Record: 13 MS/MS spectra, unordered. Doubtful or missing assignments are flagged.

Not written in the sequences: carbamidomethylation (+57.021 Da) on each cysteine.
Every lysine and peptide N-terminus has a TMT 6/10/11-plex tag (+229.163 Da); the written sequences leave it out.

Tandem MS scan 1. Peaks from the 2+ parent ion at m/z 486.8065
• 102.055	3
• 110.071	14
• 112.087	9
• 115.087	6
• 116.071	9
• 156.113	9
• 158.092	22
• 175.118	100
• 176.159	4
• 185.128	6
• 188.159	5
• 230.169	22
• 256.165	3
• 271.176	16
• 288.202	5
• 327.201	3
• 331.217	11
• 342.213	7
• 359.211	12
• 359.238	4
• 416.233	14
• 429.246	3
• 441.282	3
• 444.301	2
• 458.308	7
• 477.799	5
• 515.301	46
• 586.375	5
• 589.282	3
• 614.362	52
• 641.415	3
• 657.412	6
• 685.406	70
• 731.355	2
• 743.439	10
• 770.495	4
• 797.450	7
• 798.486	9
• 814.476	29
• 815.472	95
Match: EGVVALR (prob. 90%)
Cleavages seen: 6 of 6
Identified fragments: {"175.118": "y1", "288.202": "y2", "359.238": "y3", "458.308": "y4", "359.211": "b1", "416.233": "b2", "515.301": "b3", "685.406": "b5", "798.486": "b6", "158.092": "y1-NH3", "271.176": "y2-NH3", "342.213": "y3-NH3", "441.282": "y4-NH3", "331.217": "a1", "657.412": "a5", "770.495": "a6", "477.799": "p-H2O 2+", "185.128": "int(AL)", "256.165": "int(GVV)", "327.201": "int(GVVA)", "102.055": "imm E", "112.087": "imm R-NH3", "230.169": "whole tag"}

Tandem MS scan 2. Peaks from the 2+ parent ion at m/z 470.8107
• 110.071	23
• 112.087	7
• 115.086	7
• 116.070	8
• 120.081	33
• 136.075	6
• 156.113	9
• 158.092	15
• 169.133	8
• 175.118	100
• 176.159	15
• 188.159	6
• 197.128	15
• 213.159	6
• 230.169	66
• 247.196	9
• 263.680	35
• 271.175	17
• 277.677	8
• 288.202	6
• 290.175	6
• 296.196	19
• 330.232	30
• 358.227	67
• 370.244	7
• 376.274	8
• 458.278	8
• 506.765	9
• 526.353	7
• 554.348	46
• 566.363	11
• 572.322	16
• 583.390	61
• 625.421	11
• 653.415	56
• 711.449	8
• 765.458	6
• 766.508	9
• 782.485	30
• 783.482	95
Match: AGPVVLR (prob. 20%); or APGVVLR (prob. 20%)
Two adjacent residues could be the other way round.
Identified fragments for the first candidate: {"175.118": "y1", "288.202": "y2", "583.390": "y5", "358.227": "b2", "554.348": "b4", "653.415": "b5", "158.092": "y1-NH3", "271.175": "y2-NH3", "370.244": "y3-NH3", "566.363": "y5-NH3", "330.232": "a2", "526.353": "a4", "625.421": "a5", "169.133": "int(PV-CO)", "197.128": "int(PV)", "213.159": "int(VL)", "296.196": "int(PVV)", "112.087": "imm R-NH3", "230.169": "whole tag"}

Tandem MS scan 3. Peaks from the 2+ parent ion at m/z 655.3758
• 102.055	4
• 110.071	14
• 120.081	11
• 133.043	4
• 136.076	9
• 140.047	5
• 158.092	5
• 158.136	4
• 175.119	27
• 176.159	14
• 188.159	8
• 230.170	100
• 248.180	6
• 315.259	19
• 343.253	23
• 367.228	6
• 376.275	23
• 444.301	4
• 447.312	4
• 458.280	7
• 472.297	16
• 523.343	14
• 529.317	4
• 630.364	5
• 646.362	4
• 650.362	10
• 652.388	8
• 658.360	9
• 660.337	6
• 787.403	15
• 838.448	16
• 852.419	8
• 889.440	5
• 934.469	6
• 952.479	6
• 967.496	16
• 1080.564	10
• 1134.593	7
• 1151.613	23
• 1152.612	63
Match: IEGEEFK (prob. 90%)
Cleavages seen: 6 of 6
Identified fragments: {"376.275": "y1", "523.343": "y2", "652.388": "y3", "838.448": "y5", "967.496": "y6", "343.253": "b1", "472.297": "b2", "529.317": "b3", "658.360": "b4", "787.403": "b5", "934.469": "b6", "315.259": "a1", "444.301": "a2", "630.364": "a4", "646.362": "p-H2O 2+", "102.055": "imm E", "120.081": "imm F", "230.170": "whole tag"}

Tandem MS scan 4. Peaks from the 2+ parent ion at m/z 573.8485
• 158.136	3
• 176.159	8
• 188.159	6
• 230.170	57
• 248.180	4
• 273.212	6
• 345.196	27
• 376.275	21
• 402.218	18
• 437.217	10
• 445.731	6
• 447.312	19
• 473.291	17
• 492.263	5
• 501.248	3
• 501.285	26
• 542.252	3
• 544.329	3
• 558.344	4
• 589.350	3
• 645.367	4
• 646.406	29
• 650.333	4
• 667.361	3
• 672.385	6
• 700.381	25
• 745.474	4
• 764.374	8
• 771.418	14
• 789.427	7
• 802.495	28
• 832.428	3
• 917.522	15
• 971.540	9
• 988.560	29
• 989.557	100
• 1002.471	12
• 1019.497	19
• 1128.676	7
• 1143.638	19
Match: DGVAQAK (prob. 75%)
Identified fragments: {"376.275": "y1", "447.312": "y2", "646.406": "y4", "745.474": "y5", "802.495": "y6", "345.196": "b1", "402.218": "b2", "501.285": "b3", "700.381": "b5", "771.418": "b6", "558.344": "y3-NH3", "473.291": "a3", "672.385": "a5", "230.170": "whole tag"}

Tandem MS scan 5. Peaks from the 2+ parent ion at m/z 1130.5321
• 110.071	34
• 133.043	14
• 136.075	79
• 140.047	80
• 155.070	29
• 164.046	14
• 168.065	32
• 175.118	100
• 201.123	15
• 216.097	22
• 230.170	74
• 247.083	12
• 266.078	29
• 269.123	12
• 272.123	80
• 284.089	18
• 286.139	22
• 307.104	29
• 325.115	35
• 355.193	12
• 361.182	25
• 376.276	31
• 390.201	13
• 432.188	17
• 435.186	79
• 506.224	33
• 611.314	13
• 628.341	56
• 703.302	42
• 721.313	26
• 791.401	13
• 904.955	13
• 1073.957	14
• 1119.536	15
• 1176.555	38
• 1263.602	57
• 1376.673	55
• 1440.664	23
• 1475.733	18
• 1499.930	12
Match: none found

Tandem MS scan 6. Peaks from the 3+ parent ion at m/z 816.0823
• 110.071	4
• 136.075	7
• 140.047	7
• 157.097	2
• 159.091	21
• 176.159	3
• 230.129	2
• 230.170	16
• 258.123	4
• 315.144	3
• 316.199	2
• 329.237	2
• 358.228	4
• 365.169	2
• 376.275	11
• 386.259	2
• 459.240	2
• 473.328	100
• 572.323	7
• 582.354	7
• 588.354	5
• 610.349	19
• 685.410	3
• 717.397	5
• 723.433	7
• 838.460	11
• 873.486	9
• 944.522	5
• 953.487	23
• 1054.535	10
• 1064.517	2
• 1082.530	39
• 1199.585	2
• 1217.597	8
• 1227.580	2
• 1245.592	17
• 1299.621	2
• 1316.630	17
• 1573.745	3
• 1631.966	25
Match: VGSHIDDEYAWAGVEDPK (prob. 99%)
Cleavages seen: 15 of 17
Identified fragments: {"376.275": "y1", "473.328": "y2", "588.354": "y3", "717.397": "y4", "873.486": "y6", "944.522": "y7", "329.237": "b1", "386.259": "b2", "610.349": "b4", "723.433": "b5", "838.460": "b6", "953.487": "b7", "1082.530": "b8", "1245.592": "b9", "1316.630": "b10", "1573.745": "b12", "1064.517": "b8-H2O", "1227.580": "b9-H2O", "582.354": "a4", "1054.535": "a8", "1217.597": "a9", "157.097": "int(GV)", "230.129": "int(AW-CO)", "258.123": "int(AW)", "315.144": "int(WAG)", "110.071": "imm H", "136.075": "imm Y", "159.091": "imm W", "230.170": "whole tag"}

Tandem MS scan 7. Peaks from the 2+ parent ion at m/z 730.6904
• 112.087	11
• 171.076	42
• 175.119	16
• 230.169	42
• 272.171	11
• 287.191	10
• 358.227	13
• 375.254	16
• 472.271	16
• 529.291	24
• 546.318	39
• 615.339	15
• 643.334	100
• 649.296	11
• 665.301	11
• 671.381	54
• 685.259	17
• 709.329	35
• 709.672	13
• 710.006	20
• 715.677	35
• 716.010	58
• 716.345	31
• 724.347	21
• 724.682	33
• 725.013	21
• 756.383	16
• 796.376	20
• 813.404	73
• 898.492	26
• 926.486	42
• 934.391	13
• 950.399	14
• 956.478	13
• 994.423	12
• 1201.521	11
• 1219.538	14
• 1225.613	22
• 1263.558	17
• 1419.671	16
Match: not identified

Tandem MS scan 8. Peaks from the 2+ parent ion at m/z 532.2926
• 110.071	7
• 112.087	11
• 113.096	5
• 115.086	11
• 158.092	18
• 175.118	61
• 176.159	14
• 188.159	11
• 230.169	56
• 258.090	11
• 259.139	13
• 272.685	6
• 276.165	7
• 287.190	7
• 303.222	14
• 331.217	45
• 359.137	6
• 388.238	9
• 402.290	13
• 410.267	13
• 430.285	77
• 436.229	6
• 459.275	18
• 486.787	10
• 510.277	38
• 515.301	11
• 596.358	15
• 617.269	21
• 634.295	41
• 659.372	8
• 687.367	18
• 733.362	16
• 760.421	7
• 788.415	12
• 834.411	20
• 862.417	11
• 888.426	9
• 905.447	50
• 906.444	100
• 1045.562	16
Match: TVPCTTR (prob. 80%)
Identified fragments: {"175.118": "y1", "276.165": "y2", "634.295": "y5", "733.362": "y6", "331.217": "b1", "430.285": "b2", "687.367": "b4", "788.415": "b5", "158.092": "y1-NH3", "259.139": "y2-NH3", "617.269": "y5-NH3", "303.222": "a1", "402.290": "a2", "659.372": "a4", "760.421": "a5", "258.090": "int(PC)", "359.137": "int(PCT)", "112.087": "imm R-NH3", "230.169": "whole tag"}

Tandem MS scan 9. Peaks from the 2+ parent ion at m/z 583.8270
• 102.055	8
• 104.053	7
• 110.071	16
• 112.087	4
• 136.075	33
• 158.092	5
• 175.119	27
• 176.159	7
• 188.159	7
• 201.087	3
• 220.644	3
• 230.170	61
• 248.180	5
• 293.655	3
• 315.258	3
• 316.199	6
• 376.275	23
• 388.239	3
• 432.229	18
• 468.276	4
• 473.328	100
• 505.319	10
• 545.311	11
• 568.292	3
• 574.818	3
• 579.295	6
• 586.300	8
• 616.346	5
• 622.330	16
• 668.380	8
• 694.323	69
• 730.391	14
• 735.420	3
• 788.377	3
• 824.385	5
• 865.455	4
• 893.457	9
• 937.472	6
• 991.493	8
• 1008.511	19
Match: LSDANYVR (prob. 85%)
Cleavages seen: 6 of 7
Identified fragments: {"175.119": "y1", "622.330": "y5", "824.385": "y7", "545.311": "b3", "616.346": "b4", "730.391": "b5", "893.457": "b6", "158.092": "y1-NH3", "315.258": "a1", "865.455": "a6", "574.818": "p-H2O 2+", "112.087": "imm R-NH3", "136.075": "imm Y", "230.170": "whole tag"}

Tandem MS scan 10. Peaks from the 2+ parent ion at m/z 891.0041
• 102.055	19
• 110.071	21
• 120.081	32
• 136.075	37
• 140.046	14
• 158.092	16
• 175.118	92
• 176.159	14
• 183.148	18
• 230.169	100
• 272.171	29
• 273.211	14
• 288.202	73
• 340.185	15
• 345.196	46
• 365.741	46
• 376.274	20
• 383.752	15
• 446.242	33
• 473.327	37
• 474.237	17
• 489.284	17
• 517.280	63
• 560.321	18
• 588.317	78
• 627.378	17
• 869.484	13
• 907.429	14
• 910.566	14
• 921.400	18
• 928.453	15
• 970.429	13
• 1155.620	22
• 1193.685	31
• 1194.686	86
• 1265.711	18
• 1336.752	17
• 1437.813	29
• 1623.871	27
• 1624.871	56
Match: DTAAPGEGLLPIELR (prob. 98%)
Cleavages seen: 9 of 14
Identified fragments: {"175.118": "y1", "288.202": "y2", "627.378": "y5", "910.566": "y8", "1193.685": "y11", "345.196": "b1", "446.242": "b2", "517.280": "b3", "588.317": "b4", "928.453": "b8", "158.092": "y1-NH3", "489.284": "a3", "560.321": "a4", "340.185": "int(PIE)", "102.055": "imm E", "230.169": "whole tag"}

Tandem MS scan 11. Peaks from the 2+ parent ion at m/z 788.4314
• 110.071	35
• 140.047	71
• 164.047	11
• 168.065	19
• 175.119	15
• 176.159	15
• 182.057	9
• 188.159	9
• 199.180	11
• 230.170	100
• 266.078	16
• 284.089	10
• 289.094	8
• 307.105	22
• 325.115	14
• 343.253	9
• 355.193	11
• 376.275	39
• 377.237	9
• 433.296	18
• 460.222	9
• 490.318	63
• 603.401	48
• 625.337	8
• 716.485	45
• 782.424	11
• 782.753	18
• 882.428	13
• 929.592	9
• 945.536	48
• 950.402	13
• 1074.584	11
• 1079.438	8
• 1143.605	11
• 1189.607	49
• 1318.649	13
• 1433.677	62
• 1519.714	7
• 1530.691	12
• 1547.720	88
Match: no reliable match

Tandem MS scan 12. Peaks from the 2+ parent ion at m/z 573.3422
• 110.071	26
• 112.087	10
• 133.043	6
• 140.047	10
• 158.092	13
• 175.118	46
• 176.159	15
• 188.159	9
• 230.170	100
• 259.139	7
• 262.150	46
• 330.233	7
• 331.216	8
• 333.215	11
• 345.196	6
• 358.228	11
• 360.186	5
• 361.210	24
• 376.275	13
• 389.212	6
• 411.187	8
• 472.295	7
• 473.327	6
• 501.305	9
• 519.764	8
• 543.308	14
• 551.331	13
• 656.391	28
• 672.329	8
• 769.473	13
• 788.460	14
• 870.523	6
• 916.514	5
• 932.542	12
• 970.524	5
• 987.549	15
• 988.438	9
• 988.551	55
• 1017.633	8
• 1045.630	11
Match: QGQLITTR (prob. 85%)
Cleavages seen: 6 of 7
Identified fragments: {"175.118": "y1", "788.460": "y7", "358.228": "b1", "543.308": "b3", "656.391": "b4", "769.473": "b5", "870.523": "b6", "158.092": "y1-NH3", "259.139": "y2-NH3", "360.186": "y3-NH3", "330.233": "a1", "112.087": "imm R-NH3", "230.170": "whole tag"}

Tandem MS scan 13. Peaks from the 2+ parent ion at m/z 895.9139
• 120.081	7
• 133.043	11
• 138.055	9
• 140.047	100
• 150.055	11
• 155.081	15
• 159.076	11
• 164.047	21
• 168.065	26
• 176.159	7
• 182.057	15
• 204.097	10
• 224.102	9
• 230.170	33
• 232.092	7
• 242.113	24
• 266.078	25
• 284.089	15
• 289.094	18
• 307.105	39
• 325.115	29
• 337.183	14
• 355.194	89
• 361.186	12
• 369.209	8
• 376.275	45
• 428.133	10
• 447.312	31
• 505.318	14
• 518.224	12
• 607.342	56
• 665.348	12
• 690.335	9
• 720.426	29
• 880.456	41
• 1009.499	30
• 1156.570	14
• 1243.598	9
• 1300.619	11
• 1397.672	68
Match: none found

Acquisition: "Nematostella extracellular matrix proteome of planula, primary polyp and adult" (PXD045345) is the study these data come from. The biological material was derived from Nematostella vectensis. The digest was prepared with trypsin. These spectra were measured on Q Exactive.